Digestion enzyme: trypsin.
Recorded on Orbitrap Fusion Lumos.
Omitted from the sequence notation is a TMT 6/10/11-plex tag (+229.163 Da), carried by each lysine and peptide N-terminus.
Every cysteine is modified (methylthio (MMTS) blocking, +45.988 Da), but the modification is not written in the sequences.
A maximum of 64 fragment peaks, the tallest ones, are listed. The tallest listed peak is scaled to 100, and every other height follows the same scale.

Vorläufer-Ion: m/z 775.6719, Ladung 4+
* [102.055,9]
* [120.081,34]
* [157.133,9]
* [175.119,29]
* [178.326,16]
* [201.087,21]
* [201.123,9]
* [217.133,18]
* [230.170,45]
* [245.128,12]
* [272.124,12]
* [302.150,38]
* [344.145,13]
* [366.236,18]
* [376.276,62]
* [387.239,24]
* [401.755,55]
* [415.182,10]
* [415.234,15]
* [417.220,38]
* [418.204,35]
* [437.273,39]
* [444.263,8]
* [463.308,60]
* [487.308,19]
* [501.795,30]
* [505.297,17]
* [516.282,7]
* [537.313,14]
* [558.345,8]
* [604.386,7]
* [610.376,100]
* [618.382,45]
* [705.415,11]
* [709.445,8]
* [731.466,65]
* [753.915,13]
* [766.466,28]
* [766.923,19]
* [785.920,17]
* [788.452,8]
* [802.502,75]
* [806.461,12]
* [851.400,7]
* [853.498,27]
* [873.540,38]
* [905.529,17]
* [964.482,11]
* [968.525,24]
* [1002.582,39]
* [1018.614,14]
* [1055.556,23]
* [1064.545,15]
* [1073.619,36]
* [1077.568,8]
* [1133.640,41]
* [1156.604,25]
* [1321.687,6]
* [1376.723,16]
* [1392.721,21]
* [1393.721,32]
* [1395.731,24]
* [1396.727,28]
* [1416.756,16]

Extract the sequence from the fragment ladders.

Converting the precursor at m/z 775.6719 (4+) to neutral mass gives 3098.658 Da.

Series: y; read from: C-terminus; start: water plus a proton (19.018):
y1 376.276: +357.258 = K(+229.16)
y2 463.308: +87.032 = S
y3 610.376: +147.068 = F
y4 709.445: +99.069 = V
y5 766.466: +57.021 = G
y6 853.498: +87.032 = S
y7 968.525: +115.027 = a gap consistent with D
y8 1055.556: +87.031 = S
y9 1156.604: +101.048 = T
Last y ion to MH+: 1943.06 = unidentified residues

From a start of one proton (1.007), the b ions read from the N-terminal end:
b2 505.297: +504.290 = maybe F + Q, after taking off the terminal +229.16; order not shown
b3 618.382: +113.085 = L/I
b4 731.466: +113.084 = L/I
b5 802.502: +71.036 = A
b6 873.540: +71.038 = A
b7 1002.582: +129.042 = E
b8 1073.619: +71.037 = A
b? 1416.756: +343.137 = unidentified residues

b 1416.756 plus y 1156.604 differs from the neutral mass plus two protons by 527.31 = unidentified residues

So far the sequence reads <504.290>LLAAEA<343.137><527.31>TS<115.027>SGVFSK, with masses in place of the unread parts. Leu and Ile weigh the same, so both are written L.

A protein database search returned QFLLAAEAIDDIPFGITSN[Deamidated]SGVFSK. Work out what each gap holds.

504.290: [TMT6plex]-QF, 504.290 by calculation
343.137: IDD, 343.138 by calculation
527.31: IPFGI, 527.311 by calculation
115.027: N[Deamidated], 115.027 by calculation
The peptide's calculated mass is 3098.658 Da.

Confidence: 98%
Identified fragments:
610.38  y_3
802.50  b_5
731.47  b_4
376.28  y_1
463.31  y_2
618.38  b_3
230.17  intact tag
1002.58  b_7
873.54  b_6
302.15  int(PFG)
1073.62  b_8
120.08  imm(F)
766.47  y_5
853.50  y_6
1156.60  y_9
968.53  y_7
1055.56  y_8
201.09  int(AE)
217.13  int(PF-CO)
505.30  b_2
785.92  y_13++
1416.76  b_11
415.23  int(IPFG)
344.15  int(IDD)
245.13  int(PF)
272.12  int(AAE)
415.18  int(AIDD)
102.06  imm(E)
709.45  y_4
516.28  int(PFGIT)